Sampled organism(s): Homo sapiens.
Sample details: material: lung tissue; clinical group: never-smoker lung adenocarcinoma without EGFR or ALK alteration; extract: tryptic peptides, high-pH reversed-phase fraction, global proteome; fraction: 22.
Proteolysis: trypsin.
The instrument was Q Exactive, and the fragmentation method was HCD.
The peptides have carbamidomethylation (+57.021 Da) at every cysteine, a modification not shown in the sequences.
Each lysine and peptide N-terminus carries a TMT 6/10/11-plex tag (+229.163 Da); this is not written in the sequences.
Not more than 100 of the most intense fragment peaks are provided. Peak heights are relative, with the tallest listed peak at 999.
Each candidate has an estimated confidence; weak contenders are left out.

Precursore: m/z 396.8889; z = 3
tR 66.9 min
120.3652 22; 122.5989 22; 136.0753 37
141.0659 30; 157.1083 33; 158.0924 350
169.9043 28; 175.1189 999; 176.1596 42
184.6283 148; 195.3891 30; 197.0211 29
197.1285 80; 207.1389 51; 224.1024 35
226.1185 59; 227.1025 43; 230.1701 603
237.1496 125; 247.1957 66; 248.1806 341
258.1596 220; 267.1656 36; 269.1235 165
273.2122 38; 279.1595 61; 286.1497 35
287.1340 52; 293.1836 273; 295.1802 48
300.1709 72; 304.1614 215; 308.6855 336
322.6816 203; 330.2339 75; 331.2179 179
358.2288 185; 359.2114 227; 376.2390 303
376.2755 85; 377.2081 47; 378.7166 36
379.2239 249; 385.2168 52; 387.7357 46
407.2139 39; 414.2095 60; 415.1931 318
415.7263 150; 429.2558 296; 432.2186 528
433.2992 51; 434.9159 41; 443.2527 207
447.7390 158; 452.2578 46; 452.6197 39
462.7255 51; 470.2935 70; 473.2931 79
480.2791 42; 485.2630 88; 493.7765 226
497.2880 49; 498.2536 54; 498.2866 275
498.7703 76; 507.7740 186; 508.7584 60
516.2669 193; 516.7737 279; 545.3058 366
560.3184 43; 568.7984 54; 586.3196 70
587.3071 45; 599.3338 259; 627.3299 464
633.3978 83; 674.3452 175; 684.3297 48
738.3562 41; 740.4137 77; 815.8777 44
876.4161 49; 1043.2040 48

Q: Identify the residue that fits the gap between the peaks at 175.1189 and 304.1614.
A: The residue matching the gap of 129.0425 is glutamate (E), residue mass 129.0426.

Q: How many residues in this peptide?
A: The peptide has 7 residues.

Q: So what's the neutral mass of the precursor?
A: The neutral mass is 1187.645 Da, from (m/z − 1.00728) × 3.

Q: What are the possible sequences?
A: EREIQER (90%); else ERELQER (5%)
The I/L forms fit the peaks equally well.

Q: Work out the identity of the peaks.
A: 157.1083: y(1)-H2O; 158.0924: y(1)-NH3; 175.1189: y(1); 230.1701: cleaved tag; 258.1596: b(2)²⁺; 286.1497: y(2)-H2O; 287.1340: y(2)-NH3; 304.1614: y(2); 322.6816: b(3)²⁺; 331.2179: a(1); 359.2114: b(1); 379.2239: b(4)²⁺; 407.2139: y(6)-NH3²⁺; 414.2095: y(3)-H2O; 415.1931: y(3)-NH3; 415.7263: y(6)²⁺; 432.2186: y(3); 443.2527: b(5)²⁺; 498.2866: b(2)-NH3; 498.7703: b(6)-H2O²⁺; 507.7740: b(6)²⁺; 545.3058: y(4); 627.3299: b(3)-NH3; 674.3452: y(5); 740.4137: b(4)-NH3

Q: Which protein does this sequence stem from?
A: Tyrosine-protein kinase BAZ1B (BAZ1B, Q9UIG0), residues 855 to 861 (shared; other genes: 1).

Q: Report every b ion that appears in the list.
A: b1, b2, b3, b4, b5 and b6.

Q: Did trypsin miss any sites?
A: Missed after R2; count 1.